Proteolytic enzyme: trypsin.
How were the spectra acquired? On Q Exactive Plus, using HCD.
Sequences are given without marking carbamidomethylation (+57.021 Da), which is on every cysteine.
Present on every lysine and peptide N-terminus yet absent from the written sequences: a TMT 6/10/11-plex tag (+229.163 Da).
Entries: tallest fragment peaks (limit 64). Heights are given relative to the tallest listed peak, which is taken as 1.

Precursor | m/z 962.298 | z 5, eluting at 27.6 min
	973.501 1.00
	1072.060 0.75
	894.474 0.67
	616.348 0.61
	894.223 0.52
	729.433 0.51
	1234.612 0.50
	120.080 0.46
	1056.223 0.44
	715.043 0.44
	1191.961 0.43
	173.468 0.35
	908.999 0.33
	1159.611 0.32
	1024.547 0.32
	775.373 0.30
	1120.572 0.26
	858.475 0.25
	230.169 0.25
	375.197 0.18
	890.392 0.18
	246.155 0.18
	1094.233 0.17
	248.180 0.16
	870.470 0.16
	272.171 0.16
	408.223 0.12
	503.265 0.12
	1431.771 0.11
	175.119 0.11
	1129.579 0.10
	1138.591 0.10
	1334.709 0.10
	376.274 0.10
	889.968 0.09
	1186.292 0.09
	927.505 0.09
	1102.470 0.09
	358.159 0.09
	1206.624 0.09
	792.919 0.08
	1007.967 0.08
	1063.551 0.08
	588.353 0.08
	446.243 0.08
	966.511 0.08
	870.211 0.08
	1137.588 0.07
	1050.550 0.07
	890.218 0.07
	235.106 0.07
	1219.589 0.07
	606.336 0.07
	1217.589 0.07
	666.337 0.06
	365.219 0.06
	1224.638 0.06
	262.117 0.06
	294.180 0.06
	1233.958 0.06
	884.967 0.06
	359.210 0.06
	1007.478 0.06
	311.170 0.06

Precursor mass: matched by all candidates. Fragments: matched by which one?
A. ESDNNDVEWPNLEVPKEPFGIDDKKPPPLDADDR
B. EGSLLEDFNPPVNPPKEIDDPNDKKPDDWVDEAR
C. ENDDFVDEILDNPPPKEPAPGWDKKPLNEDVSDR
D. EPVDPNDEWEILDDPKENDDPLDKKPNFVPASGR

Chosen: B (EGSLLEDFNPPVNPPKEIDDPNDKKPDDWVDEAR). The number of matched b and y ions is 3 for A, 24 for B, 2 for C and 2 for D.

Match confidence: confident
Matched peaks: 973.501 is b7 | 1072.060 is y14^2+ | 616.348 is b4 | 729.433 is b5 | 1234.612 is b9 | 120.080 is immonium F | 1056.223 is y21^3+ | 715.043 is y14^3+ | 1191.961 is y25^3+ | 908.999 is y11^2+ | 1159.611 is y24^3+ | 775.373 is y6 | 1120.572 is b8 | 858.475 is b6 | 230.169 is intact tag | 375.197 is y3 | 890.392 is y7 | 246.155 is y2 | 1094.233 is y22^3+ | 408.223 is internal NPPV | 503.265 is b3 | 175.119 is y1 | 1129.579 is y15^2+ | 1102.470 is y9 | 358.159 is internal LED | 1206.624 is a9 | 1063.551 is y14-17^2+ | 588.353 is a4 | 966.511 is y12^2+ | 606.336 is y11^3+ | 1217.589 is b9-17 | 262.117 is internal FN | 294.180 is internal PPV | 359.210 is b1 | 311.170 is internal PVN